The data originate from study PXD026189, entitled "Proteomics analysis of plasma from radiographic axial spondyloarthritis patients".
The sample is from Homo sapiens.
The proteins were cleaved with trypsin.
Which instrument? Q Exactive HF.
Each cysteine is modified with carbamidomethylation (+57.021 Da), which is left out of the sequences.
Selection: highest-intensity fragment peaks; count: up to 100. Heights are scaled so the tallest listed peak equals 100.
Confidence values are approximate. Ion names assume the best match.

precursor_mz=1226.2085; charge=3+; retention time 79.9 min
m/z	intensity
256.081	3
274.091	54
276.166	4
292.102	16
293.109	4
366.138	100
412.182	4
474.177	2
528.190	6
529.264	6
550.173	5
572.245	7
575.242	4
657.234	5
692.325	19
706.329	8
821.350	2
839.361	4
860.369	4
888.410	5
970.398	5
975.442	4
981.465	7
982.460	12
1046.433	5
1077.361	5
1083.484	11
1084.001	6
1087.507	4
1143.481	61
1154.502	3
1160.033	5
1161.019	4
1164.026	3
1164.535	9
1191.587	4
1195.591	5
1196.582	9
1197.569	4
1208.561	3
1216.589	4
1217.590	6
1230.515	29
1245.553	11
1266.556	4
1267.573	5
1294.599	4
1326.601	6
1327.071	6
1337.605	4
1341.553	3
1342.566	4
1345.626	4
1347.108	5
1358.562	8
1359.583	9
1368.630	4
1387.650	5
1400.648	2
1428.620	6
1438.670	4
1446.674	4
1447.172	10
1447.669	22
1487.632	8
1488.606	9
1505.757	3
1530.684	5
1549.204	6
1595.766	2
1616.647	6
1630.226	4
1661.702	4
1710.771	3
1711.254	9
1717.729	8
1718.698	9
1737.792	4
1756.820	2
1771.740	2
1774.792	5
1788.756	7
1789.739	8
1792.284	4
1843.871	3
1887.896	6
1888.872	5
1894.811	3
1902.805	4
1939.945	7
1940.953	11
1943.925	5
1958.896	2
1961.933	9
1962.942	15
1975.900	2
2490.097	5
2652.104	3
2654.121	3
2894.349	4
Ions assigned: y2+ at 276.166, y6+ at 706.329, y7+ at 821.350, y13+ at 1359.583, y14+ at 1488.606, y16+ at 1718.698, y17+ at 1789.739, y18+ at 1902.805, b5+ at 529.264, b6+ at 692.325, b9+ at 975.442, b11+ at 1266.556, b13+ at 1530.684, b14+ at 1661.702, b15+ at 1774.792, b16+ at 1887.896, b17+ at 1958.896, b26++ at 1428.620, y8-H2O+ at 860.369, y10-H2O+ at 1046.433, y11-H2O+ at 1143.481, y11-H2O++ at 572.245, y12-H2O+ at 1230.515, y13-H2O+ at 1341.553, y17-H2O+ at 1771.740, y24-H2O++ at 1342.566, b4-H2O+ at 412.182, b15-H2O+ at 1756.820, b24-H2O++ at 1326.601, b24-NH3++ at 1327.071, internal-PGEQY at 575.242
Call: ADDKVYPGEQYTYMLLATEEQ[Ammonia-loss]SPGEGDGNCVTR
ID confidence: low, 40%
Could also be: none of these, low, 60%